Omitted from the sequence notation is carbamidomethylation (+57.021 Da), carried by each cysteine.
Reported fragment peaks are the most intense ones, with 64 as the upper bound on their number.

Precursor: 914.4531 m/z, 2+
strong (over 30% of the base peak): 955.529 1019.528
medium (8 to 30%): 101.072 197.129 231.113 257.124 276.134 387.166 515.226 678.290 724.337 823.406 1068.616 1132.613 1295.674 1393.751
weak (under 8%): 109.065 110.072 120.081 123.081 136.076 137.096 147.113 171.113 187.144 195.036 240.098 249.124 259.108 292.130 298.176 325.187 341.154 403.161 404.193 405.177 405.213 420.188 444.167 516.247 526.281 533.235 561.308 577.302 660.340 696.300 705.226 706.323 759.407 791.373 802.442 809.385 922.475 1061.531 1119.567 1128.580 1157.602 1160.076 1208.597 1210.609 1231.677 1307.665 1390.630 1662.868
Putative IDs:
  EFQQYLPVVM[+15.9949]GPLM[+31.9898]K (probable)
PTMs: oxidation on M10 and dioxidation on M14
Elemental formula: C83H130N18O24S2
Theoretical neutral mass: 1826.8947 Da
Precursor error: -1.7 ppm
Matched intensity: 77%
Bond coverage: 9 of 14
Source protein: Importin-5 (IPO5, O00410)
Protein positions: 618-632
Order not shown by the fragments: E1-Q3, G11-M14
Peak annotations:
Imm-Q: 101.072
Imm-F: 120.081
Imm-Y: 136.076
y1: 147.113
internal-PV: 197.129
a2: 249.124
internal-QQ: 257.124
b2-18: 259.108
internal-FQ: 276.134
internal-QY: 292.130
b3-18: 387.166
internal-FQQ: 404.193
b3: 405.177
internal-QYL: 405.213
internal-QQY: 420.188
b4-18: 515.226
b4: 533.235
y5: 577.302
y6-64: 660.340
b5-18: 678.290
b5: 696.300
y6: 724.337
y7-64: 759.407
b6-18: 791.373
b6: 809.385
y7: 823.406
y8: 922.475
y9-64: 955.529
y9: 1019.528
y10-64: 1068.616
y10: 1132.613
y11-64: 1231.677
y11: 1295.674

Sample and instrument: Material from Homo sapiens was analysed. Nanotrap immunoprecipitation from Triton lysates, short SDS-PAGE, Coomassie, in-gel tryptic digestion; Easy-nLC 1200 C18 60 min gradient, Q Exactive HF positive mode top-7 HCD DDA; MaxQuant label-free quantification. Conditions of this sample: strain: HEK293; material: cell lysate pull-down (bound fraction); extract: nanotrap immunoprecipitation. Digestion of the proteins employed trypsin. Acquisition was done on Q Exactive HF. Where isotope peaks gave a fragment's charge, it was converted to its singly charged m/z.